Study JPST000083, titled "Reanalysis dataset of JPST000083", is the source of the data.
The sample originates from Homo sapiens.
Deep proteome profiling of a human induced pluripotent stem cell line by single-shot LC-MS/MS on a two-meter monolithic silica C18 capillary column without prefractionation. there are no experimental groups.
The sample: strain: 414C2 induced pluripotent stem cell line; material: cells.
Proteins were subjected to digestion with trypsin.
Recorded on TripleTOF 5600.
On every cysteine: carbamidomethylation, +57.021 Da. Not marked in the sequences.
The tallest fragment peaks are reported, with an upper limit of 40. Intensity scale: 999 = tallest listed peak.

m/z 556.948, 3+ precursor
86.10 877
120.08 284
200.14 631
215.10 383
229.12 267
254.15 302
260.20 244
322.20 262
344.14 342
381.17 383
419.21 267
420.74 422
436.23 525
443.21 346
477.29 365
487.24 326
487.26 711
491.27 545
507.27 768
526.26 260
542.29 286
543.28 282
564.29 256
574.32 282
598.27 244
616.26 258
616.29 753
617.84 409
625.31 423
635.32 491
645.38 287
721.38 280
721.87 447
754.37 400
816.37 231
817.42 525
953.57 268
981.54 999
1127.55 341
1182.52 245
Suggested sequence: VDVEVPDVSLEGPEGK
ID confidence: 90%
Lower-ranked matches: none
Elemental formula: C72H117N17O28; Theoretical neutral mass: 1667.8254 Da; Share of listed intensity explained: 30%; Bonds covered: 6 of 15; Organism: Homo sapiens; Measured neutral mass: 1667.822 Da
Marked peaks:
86.10 877 Imm-L/I
120.08 284 n/a
200.14 631 n/a
215.10 383 b2
229.12 267 n/a
254.15 302 n/a
260.20 244 n/a
322.20 262 n/a
344.14 342 int. DVE
381.17 383 n/a
419.21 267 n/a
420.74 422 n/a
436.23 525 n/a
443.21 346 b4
477.29 365 n/a
487.24 326 n/a
487.26 711 y5
491.27 545 n/a
507.27 768 n/a
526.26 260 n/a
542.29 286 b5
543.28 282 n/a
564.29 256 y11++
574.32 282 n/a
598.27 244 y6-H2O
616.26 258 n/a
616.29 753 y6
617.84 409 n/a
625.31 423 n/a
635.32 491 n/a
645.38 287 n/a
721.38 280 n/a
721.87 447 n/a
754.37 400 b7
816.37 231 n/a
817.42 525 n/a
953.57 268 n/a
981.54 999 n/a
1127.55 341 y11
1182.52 245 n/a